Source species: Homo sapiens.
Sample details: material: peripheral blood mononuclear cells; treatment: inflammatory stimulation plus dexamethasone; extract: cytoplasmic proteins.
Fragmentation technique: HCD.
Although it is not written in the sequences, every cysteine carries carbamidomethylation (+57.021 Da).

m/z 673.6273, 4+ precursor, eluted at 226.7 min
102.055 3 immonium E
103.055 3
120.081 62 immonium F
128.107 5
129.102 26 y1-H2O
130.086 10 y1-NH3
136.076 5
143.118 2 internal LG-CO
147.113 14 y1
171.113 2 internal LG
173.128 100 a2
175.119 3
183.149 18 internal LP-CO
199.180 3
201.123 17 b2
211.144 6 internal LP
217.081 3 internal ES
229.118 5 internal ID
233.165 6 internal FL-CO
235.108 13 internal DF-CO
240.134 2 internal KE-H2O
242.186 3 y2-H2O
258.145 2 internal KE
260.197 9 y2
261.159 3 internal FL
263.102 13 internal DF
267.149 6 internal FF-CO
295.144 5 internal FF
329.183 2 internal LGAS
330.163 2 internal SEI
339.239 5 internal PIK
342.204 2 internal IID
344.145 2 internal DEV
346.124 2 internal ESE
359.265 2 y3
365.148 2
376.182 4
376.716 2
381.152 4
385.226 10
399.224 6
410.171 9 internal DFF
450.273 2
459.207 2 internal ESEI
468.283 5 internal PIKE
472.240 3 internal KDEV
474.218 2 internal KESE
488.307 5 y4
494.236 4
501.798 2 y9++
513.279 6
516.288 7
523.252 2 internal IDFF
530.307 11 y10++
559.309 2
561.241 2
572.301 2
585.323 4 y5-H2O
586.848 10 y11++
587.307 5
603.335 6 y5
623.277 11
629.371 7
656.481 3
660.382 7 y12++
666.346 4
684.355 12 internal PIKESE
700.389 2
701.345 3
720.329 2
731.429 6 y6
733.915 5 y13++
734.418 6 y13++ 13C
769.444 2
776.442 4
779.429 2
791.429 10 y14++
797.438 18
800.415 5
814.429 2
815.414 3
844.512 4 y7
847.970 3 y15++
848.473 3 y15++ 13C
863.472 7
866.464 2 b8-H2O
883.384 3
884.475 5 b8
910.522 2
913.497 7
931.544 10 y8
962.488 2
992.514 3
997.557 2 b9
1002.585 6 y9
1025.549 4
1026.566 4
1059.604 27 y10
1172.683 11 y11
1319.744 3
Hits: {"SLPIKESEIIDFFLGASLKDEVLK": "90%", "SLPIKEESIIDFFLGASLKDEVLK": "10%"}
Two adjacent residues could be the other way round.
Modifications: none | Theoretical neutral mass: 2690.4782 Da | Mass error: +0.7 ppm | Bond coverage: 17 of 23 | Protein match: Small ribosomal subunit protein uS5 (RPS2, P15880) | Location: 85-108 | Species: Homo sapiens | Measured neutral mass: 2690.480 Da | Order taken from the database: S1-L2, P3-E8